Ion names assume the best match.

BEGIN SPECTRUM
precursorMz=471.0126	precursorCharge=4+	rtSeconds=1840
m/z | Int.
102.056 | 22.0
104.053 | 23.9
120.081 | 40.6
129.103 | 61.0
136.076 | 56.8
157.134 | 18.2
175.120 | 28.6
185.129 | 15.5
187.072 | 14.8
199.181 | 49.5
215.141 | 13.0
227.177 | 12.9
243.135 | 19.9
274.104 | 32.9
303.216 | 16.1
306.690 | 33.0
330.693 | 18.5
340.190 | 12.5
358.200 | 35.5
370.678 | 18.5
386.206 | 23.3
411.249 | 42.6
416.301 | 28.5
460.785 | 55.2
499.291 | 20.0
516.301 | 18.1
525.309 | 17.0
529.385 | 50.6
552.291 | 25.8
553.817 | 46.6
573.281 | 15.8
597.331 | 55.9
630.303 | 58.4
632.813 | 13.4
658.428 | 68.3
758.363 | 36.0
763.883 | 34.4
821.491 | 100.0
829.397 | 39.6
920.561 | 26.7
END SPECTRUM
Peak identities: immonium E 102.06, immonium M 104.05, immonium Y 136.08, y1 175.12, int(GE) 187.07, a2 199.18, int(EL-CO) 215.14, b2 227.18, int(EL) 243.14, int(SGE) 274.10, y2 303.22, y6++ 411.25, y3 416.30, y7++ 460.79, y8-H2O++ 516.30, y8++ 525.31, y4 529.39, y14+++ 552.29, y9++ 553.82, y10++ 597.33, y5 658.43, y13++ 763.88, y6 821.49, y7 920.56
Proposed peptides:
- IIKDSMSGEVYELLKR: 99%
Mods: none; Mass error: +7.2 ppm; Taxon: Methanococcus maripaludis; Neutral mass: 1880.021 Da; Order not fixed by the main ion series: D4-M6

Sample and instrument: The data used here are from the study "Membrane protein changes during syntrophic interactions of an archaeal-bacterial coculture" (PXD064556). The study covers Nitratidesulfovibrio vulgaris str. Hildenborough and Methanococcus maripaludis S2. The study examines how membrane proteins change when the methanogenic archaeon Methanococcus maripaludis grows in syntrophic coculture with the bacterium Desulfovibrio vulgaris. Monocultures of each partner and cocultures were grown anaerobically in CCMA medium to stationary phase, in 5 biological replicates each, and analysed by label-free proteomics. Conditions of this sample: material: whole cells; medium: CCMA medium, anaerobic, 37 °C; time: stationary phase. Proteins were cut into peptides with trypsin. Instrument = Orbitrap Exploris 480; fragmentation = HCD.